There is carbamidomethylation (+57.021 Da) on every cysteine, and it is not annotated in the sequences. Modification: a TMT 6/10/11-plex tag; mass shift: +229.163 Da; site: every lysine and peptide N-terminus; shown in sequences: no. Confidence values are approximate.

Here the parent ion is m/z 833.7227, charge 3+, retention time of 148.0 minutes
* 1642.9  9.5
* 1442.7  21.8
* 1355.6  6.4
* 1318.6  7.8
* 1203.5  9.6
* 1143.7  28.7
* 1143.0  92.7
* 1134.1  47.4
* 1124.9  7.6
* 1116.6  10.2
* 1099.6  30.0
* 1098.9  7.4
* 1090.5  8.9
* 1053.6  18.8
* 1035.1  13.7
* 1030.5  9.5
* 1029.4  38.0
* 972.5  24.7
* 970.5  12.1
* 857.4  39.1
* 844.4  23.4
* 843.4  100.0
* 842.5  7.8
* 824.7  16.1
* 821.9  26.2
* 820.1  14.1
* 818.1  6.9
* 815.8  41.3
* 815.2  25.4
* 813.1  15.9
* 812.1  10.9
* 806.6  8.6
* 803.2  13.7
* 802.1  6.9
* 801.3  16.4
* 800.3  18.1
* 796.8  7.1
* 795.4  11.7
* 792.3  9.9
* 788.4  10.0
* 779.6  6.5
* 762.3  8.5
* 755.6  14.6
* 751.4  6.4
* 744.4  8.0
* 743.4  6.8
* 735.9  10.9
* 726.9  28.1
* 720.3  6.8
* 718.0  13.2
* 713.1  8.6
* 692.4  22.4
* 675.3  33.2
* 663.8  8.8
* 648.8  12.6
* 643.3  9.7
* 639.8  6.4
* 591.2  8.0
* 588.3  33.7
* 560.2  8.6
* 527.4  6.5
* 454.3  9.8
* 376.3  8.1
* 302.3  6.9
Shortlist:
* ETQSPAPLQN[Deamidated]SSGDPAEEESPV	0.95
Elemental formula: C101[13C]4H164N25[15N]O44
Calculated monoisotopic mass: 2498.1499 Da
Precursor error: -1.5 ppm
Intensity explained: 63%
Bond coverage: 14 of 21
Source protein: Monocarboxylate transporter 1 (Slc16a1, P53987)
Organism: Rattus norvegicus
Observed mass: 2498.146 Da
Residues the ladder does not order: E1-Q3, P5-A6, P7-L8, P15-E17, P21-V22
Assignments: y3+ 302.3; b8++ 527.4; y5+ 560.2; b3+ 588.3; b10++ 648.8; b4+ 675.3; b11++ 692.4; b12-H2O++ 726.9; b12++ 735.9; a5+ 744.4; b13-H2O++ 755.6; b14-H2O++ 813.1; b14++ 821.9; b6+ 843.4; b6+ iso1 844.4; y8+ 857.4; b17++ 970.5; y9+ 972.5; y10+ 1029.4; y10+ iso1 1030.5; b18++ 1035.1; b8+ 1053.6; b19-H2O++ 1090.5; b19++ 1099.6; y11+ 1116.6; b20-H2O++ 1134.1; b20++ 1143.0; y12+ 1203.5; y13+ 1318.6

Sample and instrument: The specimen is from Rattus norvegicus. Recorded for this sample: strain: Han Wistar (RjHan:WI); time: 12 weeks on diet; diet: CDAA and CSAA animals mixed in one TMT plex. The peptides result from digestion with trypsin. MS2 spectra: CID, acquired on Orbitrap Fusion Lumos. Fragment tolerance: 0.5 m/z.